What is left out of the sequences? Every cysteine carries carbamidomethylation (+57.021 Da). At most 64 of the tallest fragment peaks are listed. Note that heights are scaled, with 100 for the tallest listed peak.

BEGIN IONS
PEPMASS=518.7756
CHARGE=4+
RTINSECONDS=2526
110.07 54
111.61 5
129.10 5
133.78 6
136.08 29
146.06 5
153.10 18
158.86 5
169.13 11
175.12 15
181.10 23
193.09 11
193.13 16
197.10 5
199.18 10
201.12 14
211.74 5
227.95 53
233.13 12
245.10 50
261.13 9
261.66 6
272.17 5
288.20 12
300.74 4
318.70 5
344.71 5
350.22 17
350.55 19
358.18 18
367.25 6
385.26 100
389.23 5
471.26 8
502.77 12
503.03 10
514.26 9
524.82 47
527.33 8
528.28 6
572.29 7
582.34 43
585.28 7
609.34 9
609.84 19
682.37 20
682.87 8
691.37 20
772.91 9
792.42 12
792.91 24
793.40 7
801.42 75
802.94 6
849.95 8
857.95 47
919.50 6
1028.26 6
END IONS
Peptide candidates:
  PM[Oxidation]ILGYW[Dioxidation]DLRGISHPIR (confidence 0.85)
  another sequence or form (confidence 0.15)
Modified residues: oxidation on M2 and dioxidation on W7
Elemental formula: C94H146N26O25S
Theoretical neutral mass: 2071.0673 Da
Error: +2.9 ppm
Share of listed intensity explained: 76%
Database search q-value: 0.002
What each peak is: y(3) (385.26) | y(13)++ (801.42) | imm H (110.07) | b(2) (245.10) | y(9)++ (524.82) | y(14)++ (857.95) | y(10)++ (582.34) | imm Y (136.08) | y(13)-NH3++ (792.91) | b(2)-CH4SO (181.10) | y(11)-H2O++ (682.37) | y(11)++ (691.37) | y(9)+++ iso1 (350.55) | b(3) (358.18) | y(9)+++ (350.22) | y(3)++ (193.13) | y(1) (175.12) | internal-IS (201.12) | precursor-CH4SO++++ (502.77) | internal-M[Oxidation]I-CO (233.13) | y(13)-H2O++ (792.42) | y(2) (288.20) | precursor-CH4SO++++ iso1 (503.03) | y(12)++ (772.91) | internal-M[Oxidation]I (261.13) | y(5) (609.34) | precursor-H2O++++ (514.26) | b(4) (471.26) | y(11)-NH3++ (682.87) | b(5) (528.28) | y(4)++ (261.66) | y(3)-H2O (367.25)

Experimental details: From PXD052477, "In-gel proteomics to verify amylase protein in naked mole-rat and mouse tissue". Species in the dataset: Mus musculus and Heterocephalus glaber. Conditions of this sample: extract: in-gel tryptic digest. Digested with trypsin. Acquisition details: instrument Orbitrap Exploris 480, fragmentation HCD.